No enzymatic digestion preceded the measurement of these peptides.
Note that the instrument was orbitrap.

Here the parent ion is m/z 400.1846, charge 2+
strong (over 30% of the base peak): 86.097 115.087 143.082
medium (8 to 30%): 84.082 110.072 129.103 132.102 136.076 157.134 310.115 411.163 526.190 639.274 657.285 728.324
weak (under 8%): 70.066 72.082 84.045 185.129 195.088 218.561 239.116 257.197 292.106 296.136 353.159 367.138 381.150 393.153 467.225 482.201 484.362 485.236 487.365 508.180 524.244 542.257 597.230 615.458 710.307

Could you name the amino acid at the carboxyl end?
Leucine or isoleucine [L/I].

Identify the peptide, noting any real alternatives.
AADGHTDL 99%

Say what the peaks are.
86.097 L/I immonium | 110.072 H immonium | 115.087 a2+ | 132.102 y1+ | 143.082 b2+ | 195.088 GH internal | 239.116 HT internal | 296.136 GHT internal | 310.115 DGH internal | 381.150 ADGH internal | 411.163 DGHT internal | 467.225 y4-H2O+ | 485.236 y4+ | 524.244 y5-H2O+ | 542.257 y5+ | 639.274 y6-H2O+ | 657.285 y6+ | 710.307 y7-H2O+ | 728.324 y7+